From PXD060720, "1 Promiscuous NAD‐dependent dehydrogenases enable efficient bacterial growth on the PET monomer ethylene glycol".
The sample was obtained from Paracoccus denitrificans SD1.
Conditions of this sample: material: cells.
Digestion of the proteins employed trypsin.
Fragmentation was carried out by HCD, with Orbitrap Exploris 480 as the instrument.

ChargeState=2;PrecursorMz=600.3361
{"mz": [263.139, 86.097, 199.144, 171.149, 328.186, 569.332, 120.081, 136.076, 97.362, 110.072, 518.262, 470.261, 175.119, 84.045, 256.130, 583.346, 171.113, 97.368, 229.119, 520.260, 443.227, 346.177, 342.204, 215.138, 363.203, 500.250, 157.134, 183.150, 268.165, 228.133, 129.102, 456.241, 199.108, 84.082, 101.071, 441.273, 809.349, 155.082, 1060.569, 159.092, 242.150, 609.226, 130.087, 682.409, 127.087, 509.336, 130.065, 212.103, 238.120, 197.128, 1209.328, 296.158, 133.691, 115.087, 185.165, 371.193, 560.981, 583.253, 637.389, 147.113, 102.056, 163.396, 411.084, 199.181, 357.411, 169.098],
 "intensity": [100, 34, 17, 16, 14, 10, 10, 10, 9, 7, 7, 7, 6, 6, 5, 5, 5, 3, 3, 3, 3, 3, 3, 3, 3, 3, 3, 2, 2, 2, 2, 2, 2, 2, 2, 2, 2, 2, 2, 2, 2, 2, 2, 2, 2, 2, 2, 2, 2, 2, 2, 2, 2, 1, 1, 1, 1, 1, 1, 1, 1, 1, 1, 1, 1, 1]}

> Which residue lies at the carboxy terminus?
Phenylalanine (F).

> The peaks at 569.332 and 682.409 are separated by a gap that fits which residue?
For a gap of 113.077, the match is leucine or isoleucine (L/I), with residue mass 113.084.

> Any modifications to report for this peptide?
No.

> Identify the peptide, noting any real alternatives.
VVEIAGIGPTPF (99%)

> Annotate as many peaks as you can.
84.045  Imm-E-H2O
86.097  Imm-L/I
102.056  Imm-E
120.081  Imm-F
127.087  internal GP-CO
155.082  internal GP
171.113  internal GI
171.149  a2
199.108  internal PT
199.144  b2
228.133  internal GIG
229.119  internal VE
238.120  internal GPT-H2O
242.150  internal IAG
256.130  internal GPT
263.139  y2
268.165  internal IGP
296.158  internal PTP
328.186  b3
342.204  internal VEI
346.177  y3-H2O
371.193  internal EIAG
441.273  b4
443.227  y4-H2O
500.250  y5-H2O
518.262  y5
569.332  b6
682.409  b7

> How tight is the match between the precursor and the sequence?
From the calculated m/z, 600.3372, an error of -1.8 ppm follows.